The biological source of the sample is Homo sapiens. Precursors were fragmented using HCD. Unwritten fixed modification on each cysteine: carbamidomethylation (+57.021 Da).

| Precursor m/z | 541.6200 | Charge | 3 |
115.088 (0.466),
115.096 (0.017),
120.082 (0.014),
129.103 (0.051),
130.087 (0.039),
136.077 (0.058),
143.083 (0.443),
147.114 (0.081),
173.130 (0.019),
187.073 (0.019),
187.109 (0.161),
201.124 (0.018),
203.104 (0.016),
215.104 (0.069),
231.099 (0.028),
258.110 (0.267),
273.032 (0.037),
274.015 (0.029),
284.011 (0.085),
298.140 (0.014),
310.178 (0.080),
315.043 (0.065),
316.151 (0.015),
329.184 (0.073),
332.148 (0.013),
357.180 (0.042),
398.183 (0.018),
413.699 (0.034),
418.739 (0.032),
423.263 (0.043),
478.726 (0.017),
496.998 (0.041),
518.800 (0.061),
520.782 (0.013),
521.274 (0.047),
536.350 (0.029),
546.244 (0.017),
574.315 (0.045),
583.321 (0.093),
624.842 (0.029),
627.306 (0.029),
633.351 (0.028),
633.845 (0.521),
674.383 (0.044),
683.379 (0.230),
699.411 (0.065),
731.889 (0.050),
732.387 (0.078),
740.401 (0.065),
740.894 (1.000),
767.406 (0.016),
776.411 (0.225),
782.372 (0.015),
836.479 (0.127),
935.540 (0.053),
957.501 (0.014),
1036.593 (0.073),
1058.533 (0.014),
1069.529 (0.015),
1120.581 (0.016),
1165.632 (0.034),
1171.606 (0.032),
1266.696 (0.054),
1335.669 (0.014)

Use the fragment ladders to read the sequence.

The neutral mass calculated from the precursor m/z 541.6200 and charge 3+ is 1621.838 Da.

The y ladder begins at 19.018 (water plus a proton) and is read from the C-terminus:
y1 147.114: +128.096 = K
y2 310.178: +163.064 = Y
y3 423.263: +113.085 = L/I
y4 536.350: +113.087 = L/I
y5 699.411: +163.061 = Y
y6 836.479: +137.068 = H
y7 935.540: +99.061 = V
y8 1036.593: +101.053 = T
y9 1165.632: +129.039 = possibly E
Gap between the last y ion and the whole peptide (MH+): 457.21 = a gap of unknown composition

b-ion series, N-terminus onward, starting at 1.007 (a proton):
b2 143.083: +142.076 = possibly A + A
b3 258.110: +115.027 = D
b4 357.180: +99.070 = V

Between the cleavages of b 357.180 and y 1165.632, by the precursor mass: 101.04 = T

So far the sequence reads {142.076}DVT{129.039}TVHYLLYK, with masses in place of the unread parts. Leu and Ile weigh the same, so both are written L.

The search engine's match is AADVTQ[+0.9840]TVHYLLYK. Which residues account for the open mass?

- AA: calculated 142.074, observed 142.076
- Q[+0.9840]: calculated 129.043, observed 129.039
Peptide mass: 1621.835 Da (calculated).

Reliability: 90%
Ion assignments: 147.114 y1+, 310.178 y2+, 423.263 y3+, 536.350 y4+, 699.411 y5+, 836.479 y6+, 418.739 y6++, 935.540 y7+, 1036.593 y8+, 518.800 y8++, 1165.632 y9+, 583.321 y9++, 633.845 y10++, 683.379 y11++, 740.894 y12++, 776.411 y13++, 143.083 b2+, 258.110 b3+, 357.180 b4+, 129.103 y1-H2O+, 130.087 y1-NH3+, 574.315 y9-H2O++, 624.842 y10-H2O++, 731.889 y12-H2O++, 732.387 y12-NH3++, 767.406 y13-H2O++, 115.088 a2+, 329.184 a4+, 173.130 int(VT-CO), 187.073 int(AD), 187.109 int(DV-CO), 201.124 int(VT), 203.104 int(TQ[+0.9840]-CO), 215.104 int(DV), 231.099 int(TQ[+0.9840]), 298.140 int(DVT-H2O), 316.151 int(DVT), 332.148 int(TQ[+0.9840]T), 136.077 immonium Y